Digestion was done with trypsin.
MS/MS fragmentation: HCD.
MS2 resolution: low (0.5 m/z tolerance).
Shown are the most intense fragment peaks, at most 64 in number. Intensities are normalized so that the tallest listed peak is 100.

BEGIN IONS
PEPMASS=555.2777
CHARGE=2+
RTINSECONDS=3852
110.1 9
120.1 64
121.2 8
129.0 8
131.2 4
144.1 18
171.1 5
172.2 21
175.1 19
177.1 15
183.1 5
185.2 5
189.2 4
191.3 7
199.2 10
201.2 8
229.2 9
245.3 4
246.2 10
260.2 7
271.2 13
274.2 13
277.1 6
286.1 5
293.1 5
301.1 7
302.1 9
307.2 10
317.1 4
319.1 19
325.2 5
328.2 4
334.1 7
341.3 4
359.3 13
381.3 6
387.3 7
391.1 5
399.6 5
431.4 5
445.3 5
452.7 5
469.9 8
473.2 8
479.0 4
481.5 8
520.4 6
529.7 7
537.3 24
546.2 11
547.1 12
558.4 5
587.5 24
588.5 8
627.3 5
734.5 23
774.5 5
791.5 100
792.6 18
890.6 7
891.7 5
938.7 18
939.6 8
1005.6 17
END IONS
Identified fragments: y1 = 175.1, y2 = 246.2, y4 = 473.2, y5 = 587.5, y6 = 734.5, y7 = 791.5, y8 = 938.7, y8²⁺ = 469.9, b2 = 172.2, b3 = 319.1, y2-NH3 = 229.2, y3-H2O = 341.3, y7-NH3 = 774.5, b3-H2O = 301.1, b3-NH3 = 302.1, a2 = 144.1, y3 or b4-NH3 = 359.3, precursor-H2O²⁺ = 546.2, imm F = 120.1, y5 isotope = 588.5, y7 isotope = 792.6, y8 isotope = 939.6
Assignment: NGFGFNNLAR (99%)
Molecular formula: C49H72N16O14
Calculated mass: 1108.5414 Da
Explained intensity: 58%
Backbone bonds with an ion: 7 of 9
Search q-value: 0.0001
From protein: Outer membrane protein SlpA (slpA, Q9RRB6)
Position in protein: 369-378
Protein's organism: Deinococcus radiodurans
Precursor neutral mass: 1108.541 Da
Order not shown by the fragments: N1-G2, N7-L8